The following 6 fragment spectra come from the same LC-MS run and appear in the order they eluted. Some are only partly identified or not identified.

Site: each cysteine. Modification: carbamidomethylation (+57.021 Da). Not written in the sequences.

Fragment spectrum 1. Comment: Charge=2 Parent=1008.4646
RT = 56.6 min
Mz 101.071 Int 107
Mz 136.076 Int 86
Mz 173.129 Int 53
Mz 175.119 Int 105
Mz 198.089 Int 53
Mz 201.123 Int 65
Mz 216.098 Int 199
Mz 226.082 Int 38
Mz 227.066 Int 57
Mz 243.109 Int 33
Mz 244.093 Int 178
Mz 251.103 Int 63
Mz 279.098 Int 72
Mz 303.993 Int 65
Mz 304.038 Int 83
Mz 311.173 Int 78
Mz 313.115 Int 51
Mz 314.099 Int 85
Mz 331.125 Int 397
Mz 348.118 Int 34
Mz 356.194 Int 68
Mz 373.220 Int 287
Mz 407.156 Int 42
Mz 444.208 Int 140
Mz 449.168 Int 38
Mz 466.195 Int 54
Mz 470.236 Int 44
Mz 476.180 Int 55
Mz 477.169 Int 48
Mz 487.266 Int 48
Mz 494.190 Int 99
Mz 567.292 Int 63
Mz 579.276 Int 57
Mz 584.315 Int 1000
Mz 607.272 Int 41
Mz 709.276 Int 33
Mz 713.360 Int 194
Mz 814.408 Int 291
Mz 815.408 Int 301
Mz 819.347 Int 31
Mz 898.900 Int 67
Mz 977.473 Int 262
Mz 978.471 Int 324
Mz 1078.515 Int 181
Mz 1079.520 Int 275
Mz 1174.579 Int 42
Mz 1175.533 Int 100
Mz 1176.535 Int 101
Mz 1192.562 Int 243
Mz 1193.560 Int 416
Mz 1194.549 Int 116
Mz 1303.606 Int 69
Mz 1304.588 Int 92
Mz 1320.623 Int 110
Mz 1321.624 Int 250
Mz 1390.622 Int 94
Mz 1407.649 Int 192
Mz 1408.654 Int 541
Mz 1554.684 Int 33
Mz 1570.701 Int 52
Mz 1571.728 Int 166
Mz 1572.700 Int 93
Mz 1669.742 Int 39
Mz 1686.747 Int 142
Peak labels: y(1) (175.119); y(3) (373.220); y(4) (487.266); y(5) (584.315); y(6) (713.360); y(7) (814.408); y(8) (977.473); y(9) (1078.515); y(10) (1192.562); y(11) (1320.623); y(12) (1407.649); y(13) (1570.701); b(2) (201.123); b(4) (444.208); b(5) (607.272); y(3)-NH3 (356.194); y(4)-NH3 (470.236); y(5)-NH3 (567.292); y(10)-NH3 (1175.533); y(11)-NH3 (1303.606); y(12)-NH3 (1390.622); y(15)-NH3^2 (898.900); b(3)-H2O (311.173); a(2) (173.129); a(5) (579.276); internal SQ-H2O (198.089); internal SQ (216.098); internal QN (243.109); internal QD (244.093); internal YS (251.103); internal DY (279.098); internal SQD-H2O (313.115); internal SQD (331.125); internal QDY (407.156); internal SQDY (494.190); Imm-Q (101.071); Imm-Y (136.076); y(7) 13C (815.408); y(8) 13C (978.471); y(9) 13C (1079.520); y(10)-NH3 13C (1176.535); y(10) 13C (1193.560); y(11) 13C (1321.624); y(12) 13C (1408.654)
Match: ISQDYSQNTYTEPNPTR isolated at M+2
Match confidence: 99%
Residues the ladder does not order: I1-S2, Q3-D4, P15-T16

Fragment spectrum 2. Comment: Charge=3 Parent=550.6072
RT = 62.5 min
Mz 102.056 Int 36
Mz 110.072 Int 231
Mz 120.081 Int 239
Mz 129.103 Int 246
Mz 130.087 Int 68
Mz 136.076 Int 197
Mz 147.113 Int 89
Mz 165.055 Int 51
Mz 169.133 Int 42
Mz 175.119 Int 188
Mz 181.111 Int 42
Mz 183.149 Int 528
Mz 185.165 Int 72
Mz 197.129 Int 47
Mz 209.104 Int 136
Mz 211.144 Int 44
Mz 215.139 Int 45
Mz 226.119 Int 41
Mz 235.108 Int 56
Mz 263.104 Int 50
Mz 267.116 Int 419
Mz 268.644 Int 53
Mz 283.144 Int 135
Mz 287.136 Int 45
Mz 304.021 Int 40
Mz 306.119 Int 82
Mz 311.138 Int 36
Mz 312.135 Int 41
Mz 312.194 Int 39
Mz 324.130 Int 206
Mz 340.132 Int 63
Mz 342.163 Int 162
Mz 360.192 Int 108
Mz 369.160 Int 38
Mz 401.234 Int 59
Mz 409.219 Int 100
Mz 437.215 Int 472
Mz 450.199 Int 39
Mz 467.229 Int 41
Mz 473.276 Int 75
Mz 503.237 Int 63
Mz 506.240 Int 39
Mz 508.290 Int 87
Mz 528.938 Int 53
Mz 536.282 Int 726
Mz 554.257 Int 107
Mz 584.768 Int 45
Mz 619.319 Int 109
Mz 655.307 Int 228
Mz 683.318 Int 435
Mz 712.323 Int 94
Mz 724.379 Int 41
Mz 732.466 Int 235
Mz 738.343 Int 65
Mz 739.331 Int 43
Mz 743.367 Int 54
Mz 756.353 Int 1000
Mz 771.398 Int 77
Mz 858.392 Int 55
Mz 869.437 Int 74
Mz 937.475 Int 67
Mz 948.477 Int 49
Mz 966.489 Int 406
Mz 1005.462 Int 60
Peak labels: y(1) (175.119); y(3) (467.229); y(4) (554.257); y(5) (655.307); y(6) (756.353); y(7) (869.437); y(8) (966.489); b(2) (209.104); b(3) (324.130); b(4) (437.215); b(5) (536.282); b(5)^2 (268.644); b(6) (683.318); b(6)^2 (342.163); y(2)-NH3 (287.136); y(3)-NH3 (450.199); y(6)-H2O (738.343); y(6)-NH3 (739.331); y(8)-H2O (948.477); b(3)-H2O (306.119); b(6)-CH4SO (619.319); a(2) (181.111); a(4) (409.219); a(5) (508.290); precursor-CH4SO^3 (528.938); internal PI-CO (183.149); internal IT-H2O (197.129); internal PI (211.144); internal IT (215.139); internal PIT (312.194); Imm-E (102.056); Imm-H (110.072); Imm-Y (136.076)
Match: HADIVM(ox)PITTSYER isolated at M+1
Match confidence: 99%
Residues the ladder does not order: H1-A2, Y12-E13

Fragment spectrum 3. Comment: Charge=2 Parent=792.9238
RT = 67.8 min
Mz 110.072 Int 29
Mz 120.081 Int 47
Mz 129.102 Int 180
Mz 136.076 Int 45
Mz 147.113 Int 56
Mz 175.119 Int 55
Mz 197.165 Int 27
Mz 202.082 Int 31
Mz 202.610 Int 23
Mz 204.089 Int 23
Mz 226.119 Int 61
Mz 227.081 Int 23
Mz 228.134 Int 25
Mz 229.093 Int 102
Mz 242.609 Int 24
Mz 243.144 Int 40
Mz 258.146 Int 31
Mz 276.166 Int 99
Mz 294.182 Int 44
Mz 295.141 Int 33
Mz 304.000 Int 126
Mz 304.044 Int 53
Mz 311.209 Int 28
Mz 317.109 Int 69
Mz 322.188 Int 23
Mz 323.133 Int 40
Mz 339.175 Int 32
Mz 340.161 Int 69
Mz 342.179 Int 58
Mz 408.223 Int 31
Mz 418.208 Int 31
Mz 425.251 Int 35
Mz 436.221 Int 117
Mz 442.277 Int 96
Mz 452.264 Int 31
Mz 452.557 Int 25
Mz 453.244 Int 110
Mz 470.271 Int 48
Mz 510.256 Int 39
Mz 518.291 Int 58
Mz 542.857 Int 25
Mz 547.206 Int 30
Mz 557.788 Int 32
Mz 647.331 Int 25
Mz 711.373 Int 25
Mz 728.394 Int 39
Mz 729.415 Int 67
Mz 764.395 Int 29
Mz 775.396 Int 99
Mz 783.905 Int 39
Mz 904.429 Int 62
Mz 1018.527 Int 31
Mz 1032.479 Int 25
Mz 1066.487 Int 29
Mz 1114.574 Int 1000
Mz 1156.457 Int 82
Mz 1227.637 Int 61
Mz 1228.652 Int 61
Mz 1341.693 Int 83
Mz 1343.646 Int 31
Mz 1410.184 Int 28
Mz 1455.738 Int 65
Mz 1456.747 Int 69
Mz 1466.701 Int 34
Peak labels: y(1) (175.119); y(2) (276.166); y(4) (518.291); y(5) (647.331); y(6) (775.396); y(7) (904.429); y(9) (1114.574); y(9)^2 (557.788); y(10) (1227.637); y(11) (1341.693); y(12) (1455.738); b(2) (243.144); b(4) (470.271); b(2)-NH3 (226.119); b(3)-H2O (339.175); b(3)-NH3 (340.161); b(4)-H2O (452.264); b(4)-NH3 (453.244); a(4) (442.277); precursor-NH3^2 (783.905); internal NL (228.134); internal NN (229.093); y(12) 13C (1456.747)
Match: KNNLPLEQELETR isolated at M+1
Match confidence: 99%
Residues the ladder does not order: P5-L6, L10-E11

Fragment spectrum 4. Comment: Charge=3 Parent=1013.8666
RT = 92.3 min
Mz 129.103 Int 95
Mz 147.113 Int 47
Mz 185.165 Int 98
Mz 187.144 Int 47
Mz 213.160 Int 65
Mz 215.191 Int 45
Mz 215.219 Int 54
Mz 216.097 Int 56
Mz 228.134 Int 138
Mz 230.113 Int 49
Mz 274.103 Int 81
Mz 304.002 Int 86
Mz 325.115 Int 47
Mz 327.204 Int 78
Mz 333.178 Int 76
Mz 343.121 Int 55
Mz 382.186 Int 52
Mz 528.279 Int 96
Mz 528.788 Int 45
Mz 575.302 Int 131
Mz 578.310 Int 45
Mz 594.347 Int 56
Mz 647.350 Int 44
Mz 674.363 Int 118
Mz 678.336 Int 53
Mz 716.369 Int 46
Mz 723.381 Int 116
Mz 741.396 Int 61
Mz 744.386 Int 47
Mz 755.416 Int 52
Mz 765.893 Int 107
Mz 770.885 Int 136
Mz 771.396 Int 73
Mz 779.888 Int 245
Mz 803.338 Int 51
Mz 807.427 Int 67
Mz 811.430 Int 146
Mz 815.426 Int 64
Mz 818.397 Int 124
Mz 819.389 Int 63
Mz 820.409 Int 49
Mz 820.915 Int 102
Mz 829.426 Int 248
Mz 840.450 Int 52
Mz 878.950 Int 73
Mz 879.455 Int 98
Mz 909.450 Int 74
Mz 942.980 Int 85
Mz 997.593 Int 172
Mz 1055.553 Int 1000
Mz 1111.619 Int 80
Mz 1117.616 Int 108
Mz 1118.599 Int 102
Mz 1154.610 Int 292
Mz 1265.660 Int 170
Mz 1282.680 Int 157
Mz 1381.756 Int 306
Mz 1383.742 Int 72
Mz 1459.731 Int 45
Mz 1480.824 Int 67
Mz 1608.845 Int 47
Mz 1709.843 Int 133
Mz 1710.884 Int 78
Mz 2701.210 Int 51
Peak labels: y(1) (147.113); y(3) (333.178); y(5) (575.302); y(6) (674.363); y(7) (811.430); y(9) (1055.553); y(9)^2 (528.279); y(10) (1154.610); y(11) (1282.680); y(12) (1381.756); y(13) (1480.824); y(15) (1608.845); b(3) (274.103); b(9) (818.397); b(17)^2 (779.888); b(18)^2 (829.426); b(19)^2 (878.950); b(20)^2 (942.980); y(1)-H2O (129.103); y(11)-NH3 (1265.660); b(4)-H2O (343.121); b(17)-H2O^2 (770.885); b(18)-H2O^2 (820.409); b(18)-NH3^2 (820.915); internal VL-CO (185.165); internal VL (213.160); internal VQ (228.134); internal TGA (230.113); internal VVQ (327.204); internal PFH (382.186); internal PFHVLE (723.381); b(19)^2 13C (879.455)
Match: GDTSSGGKKPATLETGAVVQVPFHVLEGEK isolated at M+1
Match confidence: 90%
Residues the ladder does not order: G1-T3, S4-K9, P10-T15, G16-A17, P22-F23, L26-E27, G28-E29

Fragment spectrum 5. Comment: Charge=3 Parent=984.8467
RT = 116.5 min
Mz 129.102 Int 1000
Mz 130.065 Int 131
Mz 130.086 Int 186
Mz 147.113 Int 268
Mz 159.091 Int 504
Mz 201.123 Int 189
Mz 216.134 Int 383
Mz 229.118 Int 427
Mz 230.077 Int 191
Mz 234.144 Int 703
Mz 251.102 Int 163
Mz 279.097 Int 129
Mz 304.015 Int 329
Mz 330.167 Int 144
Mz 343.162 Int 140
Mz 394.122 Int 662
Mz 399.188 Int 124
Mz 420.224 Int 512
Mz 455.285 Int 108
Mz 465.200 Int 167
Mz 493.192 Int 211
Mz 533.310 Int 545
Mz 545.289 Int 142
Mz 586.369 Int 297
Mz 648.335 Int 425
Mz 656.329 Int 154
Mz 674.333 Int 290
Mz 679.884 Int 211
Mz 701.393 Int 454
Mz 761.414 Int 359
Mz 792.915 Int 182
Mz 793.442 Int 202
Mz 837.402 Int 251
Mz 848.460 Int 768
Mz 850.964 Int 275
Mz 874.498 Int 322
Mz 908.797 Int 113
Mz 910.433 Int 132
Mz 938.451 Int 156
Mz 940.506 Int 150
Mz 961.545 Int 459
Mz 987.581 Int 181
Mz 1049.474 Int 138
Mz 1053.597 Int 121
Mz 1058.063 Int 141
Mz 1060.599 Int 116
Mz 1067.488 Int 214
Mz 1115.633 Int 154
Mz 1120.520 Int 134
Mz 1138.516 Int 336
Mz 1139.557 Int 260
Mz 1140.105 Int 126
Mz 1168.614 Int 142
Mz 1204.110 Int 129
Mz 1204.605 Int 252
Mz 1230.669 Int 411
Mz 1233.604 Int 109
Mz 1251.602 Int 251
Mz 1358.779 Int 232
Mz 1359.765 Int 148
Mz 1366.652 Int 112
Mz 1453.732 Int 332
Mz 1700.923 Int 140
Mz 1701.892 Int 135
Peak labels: y(1) (147.113); y(2) (234.144); y(3) (420.224); y(4) (533.310); y(5) (648.335); y(6) (761.414); y(7) (874.498); y(8) (987.581); y(9) (1115.633); y(10) (1230.669); y(11) (1358.779); y(11)^2 (679.884); y(13)^2 (793.442); y(14) (1700.923); y(14)^2 (850.964); y(18)^2 (1058.063); y(20)^2 (1204.110); b(2) (229.118); b(3) (330.167); b(5) (545.289); b(6) (674.333); b(7) (837.402); b(8) (938.451); b(9) (1067.488); b(10) (1138.516); b(11) (1251.602); b(12) (1366.652); y(1)-H2O (129.102); y(1)-NH3 (130.086); y(2)-H2O (216.134); b(4)-H2O (399.188); b(6)-H2O (656.329); b(9)-H2O (1049.474); b(10)-H2O (1120.520); b(11)-H2O (1233.604); b(16)-NH3^2 (910.433); a(2) (201.123); internal N(deam)N (230.077); internal IN(deam)N (343.162); internal LLID (455.285); internal YTEA (465.200); Imm-W (159.091); y(20)^2 13C (1204.605)
Match: LDTSKEYTEAIN(deam)NIKDQLLIDLWSK isolated at M+1
Match confidence: 80%
Alternatives: LDTSKEYTEAINN(deam)IKDQLLIDLWSK isolated at M+1 - 10%

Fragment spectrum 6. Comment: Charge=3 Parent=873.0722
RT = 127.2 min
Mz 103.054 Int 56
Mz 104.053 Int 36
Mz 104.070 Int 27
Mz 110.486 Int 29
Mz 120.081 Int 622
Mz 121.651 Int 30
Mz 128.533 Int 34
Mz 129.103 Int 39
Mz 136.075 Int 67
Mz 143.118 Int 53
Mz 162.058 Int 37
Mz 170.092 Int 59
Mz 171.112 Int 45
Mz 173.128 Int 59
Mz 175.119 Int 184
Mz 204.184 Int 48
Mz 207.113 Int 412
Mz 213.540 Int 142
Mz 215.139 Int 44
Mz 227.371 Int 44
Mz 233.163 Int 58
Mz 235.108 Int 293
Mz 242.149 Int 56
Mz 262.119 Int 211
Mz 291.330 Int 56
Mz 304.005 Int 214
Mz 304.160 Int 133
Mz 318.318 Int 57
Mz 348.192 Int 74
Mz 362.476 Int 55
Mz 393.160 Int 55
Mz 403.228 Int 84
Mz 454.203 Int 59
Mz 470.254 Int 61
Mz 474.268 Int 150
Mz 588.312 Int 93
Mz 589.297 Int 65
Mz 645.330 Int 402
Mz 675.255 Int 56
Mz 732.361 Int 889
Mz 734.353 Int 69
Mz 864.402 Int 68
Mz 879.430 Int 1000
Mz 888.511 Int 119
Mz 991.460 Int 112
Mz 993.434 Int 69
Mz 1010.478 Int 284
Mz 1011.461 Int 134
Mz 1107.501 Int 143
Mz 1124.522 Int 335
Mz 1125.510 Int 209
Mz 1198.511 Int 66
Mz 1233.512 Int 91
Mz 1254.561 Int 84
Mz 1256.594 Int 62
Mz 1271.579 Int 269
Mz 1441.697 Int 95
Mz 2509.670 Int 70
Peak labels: y(1) (175.119); y(2) (304.160); y(3) (403.228); y(4) (474.268); y(5) (588.312); y(6) (645.330); y(7) (732.361); y(8) (879.430); y(9) (1010.478); y(10) (1124.522); y(11) (1271.579); y(13) (1441.697); b(2) (235.108); b(3) (348.192); y(9)-NH3 (993.434); y(10)-NH3 (1107.501); y(11)-NH3 (1254.561); y(19)-H2O^2 (1011.461); y(23)-H2O^2 (1256.594); b(6)-H2O (675.255); a(2) (207.113); internal LG-CO (143.118); internal LG (171.112); internal ALG (242.149); internal FN (262.119); internal FNM (393.160); Imm-M (104.053); Imm-F (120.081)
Match: SFIDDN(deam)ANNALGLFNMFSGNAVER
Match confidence: 35%
Alternatives: SFIDDNAN(deam)NALGLFNMFSGNAVER - 30%; SFIDDNANN(deam)ALGLFNMFSGNAVER - 25%

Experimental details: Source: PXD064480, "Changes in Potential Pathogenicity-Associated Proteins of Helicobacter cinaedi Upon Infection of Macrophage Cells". Species sampled: Helicobacter cinaedi CCUG 18818 = ATCC BAA-847. Proteome of Helicobacter cinaedi strain BAA-847 was profiled under standard culture conditions and after 24 h infection of M1-type macrophages derived from donor blood, to find proteins linked to pathogenicity and foam cell formation. Experimental condition: strain: ATCC BAA-847. The proteins had been digested by trypsin. Run on Q Exactive HF.